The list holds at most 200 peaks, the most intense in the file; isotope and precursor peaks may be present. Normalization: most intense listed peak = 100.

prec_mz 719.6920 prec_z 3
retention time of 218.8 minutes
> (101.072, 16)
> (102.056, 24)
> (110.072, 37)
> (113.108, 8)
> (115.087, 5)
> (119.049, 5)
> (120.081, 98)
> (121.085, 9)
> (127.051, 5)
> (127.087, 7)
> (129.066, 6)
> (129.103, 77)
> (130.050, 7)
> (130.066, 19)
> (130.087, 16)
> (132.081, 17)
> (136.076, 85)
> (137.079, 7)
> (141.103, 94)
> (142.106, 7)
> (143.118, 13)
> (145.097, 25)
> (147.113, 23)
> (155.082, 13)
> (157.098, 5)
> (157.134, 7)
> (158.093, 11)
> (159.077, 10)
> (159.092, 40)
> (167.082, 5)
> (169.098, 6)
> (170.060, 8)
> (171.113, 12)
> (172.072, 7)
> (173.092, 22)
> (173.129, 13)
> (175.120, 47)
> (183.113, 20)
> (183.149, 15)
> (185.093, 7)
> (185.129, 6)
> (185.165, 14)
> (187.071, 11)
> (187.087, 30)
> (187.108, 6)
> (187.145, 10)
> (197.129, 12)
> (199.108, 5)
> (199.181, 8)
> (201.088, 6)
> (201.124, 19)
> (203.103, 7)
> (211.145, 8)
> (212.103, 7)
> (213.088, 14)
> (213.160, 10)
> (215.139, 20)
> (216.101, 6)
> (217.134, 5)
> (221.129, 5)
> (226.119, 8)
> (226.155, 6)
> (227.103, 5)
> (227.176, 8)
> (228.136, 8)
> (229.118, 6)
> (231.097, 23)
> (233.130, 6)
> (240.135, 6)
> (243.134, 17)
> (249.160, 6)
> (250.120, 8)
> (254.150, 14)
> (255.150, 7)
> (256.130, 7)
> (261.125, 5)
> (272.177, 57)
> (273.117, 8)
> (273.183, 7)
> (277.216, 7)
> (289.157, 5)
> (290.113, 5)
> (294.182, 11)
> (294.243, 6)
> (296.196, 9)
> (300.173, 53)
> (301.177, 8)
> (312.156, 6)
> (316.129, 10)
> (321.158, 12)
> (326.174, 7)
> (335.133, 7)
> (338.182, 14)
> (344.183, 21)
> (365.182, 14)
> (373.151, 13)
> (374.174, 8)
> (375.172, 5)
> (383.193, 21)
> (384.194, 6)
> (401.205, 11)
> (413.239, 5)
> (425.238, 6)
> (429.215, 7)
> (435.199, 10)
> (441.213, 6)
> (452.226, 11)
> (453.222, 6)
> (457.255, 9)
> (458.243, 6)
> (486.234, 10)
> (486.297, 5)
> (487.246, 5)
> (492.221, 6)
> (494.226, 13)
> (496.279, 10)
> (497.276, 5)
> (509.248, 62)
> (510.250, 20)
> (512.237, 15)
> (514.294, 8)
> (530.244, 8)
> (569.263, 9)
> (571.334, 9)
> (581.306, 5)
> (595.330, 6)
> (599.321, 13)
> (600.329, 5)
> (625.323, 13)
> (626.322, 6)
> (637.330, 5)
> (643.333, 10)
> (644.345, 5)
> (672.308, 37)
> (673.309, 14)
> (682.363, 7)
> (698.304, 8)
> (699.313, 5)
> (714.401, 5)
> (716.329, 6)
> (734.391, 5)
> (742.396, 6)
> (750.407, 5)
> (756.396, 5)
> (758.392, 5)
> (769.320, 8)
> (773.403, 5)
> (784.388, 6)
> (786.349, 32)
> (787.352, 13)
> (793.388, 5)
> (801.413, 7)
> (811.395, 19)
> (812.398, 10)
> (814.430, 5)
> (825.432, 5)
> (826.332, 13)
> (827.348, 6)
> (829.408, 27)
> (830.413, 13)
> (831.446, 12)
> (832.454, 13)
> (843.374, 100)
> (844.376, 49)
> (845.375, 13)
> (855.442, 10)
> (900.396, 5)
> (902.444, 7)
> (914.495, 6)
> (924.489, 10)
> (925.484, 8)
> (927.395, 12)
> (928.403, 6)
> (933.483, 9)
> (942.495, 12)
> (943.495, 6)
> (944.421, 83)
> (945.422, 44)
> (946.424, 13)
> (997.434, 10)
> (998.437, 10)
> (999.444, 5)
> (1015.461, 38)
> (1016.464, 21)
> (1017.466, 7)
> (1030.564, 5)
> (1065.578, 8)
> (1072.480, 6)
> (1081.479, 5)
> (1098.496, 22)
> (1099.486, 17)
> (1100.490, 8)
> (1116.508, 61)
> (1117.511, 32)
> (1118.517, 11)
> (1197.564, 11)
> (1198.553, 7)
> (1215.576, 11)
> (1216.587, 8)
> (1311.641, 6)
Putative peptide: LWEGLTELVTATGNYGNYR, 99%
Modifications: none | Molecular formula: C97H145N25O31 | Mass error: +0.2 ppm | Explained intensity: 59% | Bond coverage: 16 of 18 | Measured neutral mass: 2156.054 Da | Order taken from the database: L1-W2, T6-E7
Marked peaks:
102.06 imm E
136.08 imm Y
137.08 imm Y iso1
143.12 int. GL-CO
145.10 int. TA-CO
155.08 int. TA-H2O
158.09 y1-NH3
159.08 int. TG
159.09 imm W
171.11 int. GL
172.07 int. GN
173.09 int. TA
173.13 int. VT-CO
175.12 y1
183.11 int. VT-H2O
185.17 int. LV-CO
187.07 int. EG
187.15 int. LT-CO
197.13 int. LT-H2O
201.12 int. VT
203.10 int. TE-CO
213.09 int. TE-H2O
213.16 int. LV
215.14 int. LT
231.10 int. TE
243.13 int. EL
272.18 a2
273.18 a2 iso1
300.17 b2
301.18 b2 iso1
316.13 int. WE
321.16 y2-NH3
326.17 int. LTE-H2O
335.13 int. GNY
338.18 y2
344.18 int. LTE
373.15 int. WEG
401.21 int. EGLT
429.22 b3
435.20 y3-NH3
452.23 y3
458.24 a4
486.23 b4
492.22 y4-NH3
509.25 y4
510.25 y4 iso1
581.31 b5-H2O
599.32 b5
600.33 b5 iso1
672.31 y5
673.31 y5 iso1
682.36 b6-H2O
769.32 y6-NH3
786.35 y6
787.35 y6 iso1
801.41 a7
811.40 b7-H2O
812.40 b7-H2O iso1
829.41 b7
830.41 b7 iso1
843.37 y7
844.38 y7 iso1
845.38 y7 iso2
914.50 a8
924.49 b8-H2O
927.40 y8-NH3
928.40 y8-NH3 iso1
942.50 b8
943.50 b8 iso1
944.42 y8
945.42 y8 iso1
946.42 y8 iso2
998.44 y9-NH3
999.44 y9-NH3 iso1
1015.46 y9
1016.46 y9 iso1
1017.47 y9 iso2
1098.50 y10-H2O
1099.49 y10-NH3
1100.49 y10-NH3 iso1
1116.51 y10
1117.51 y10 iso1
1118.52 y10 iso2
1197.56 y11-H2O
1215.58 y11
1216.59 y11 iso1
1311.64 y12-NH3

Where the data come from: The sample analysed here came from Homo sapiens. The proteins had been digested by trypsin. The fragmentation method was HCD.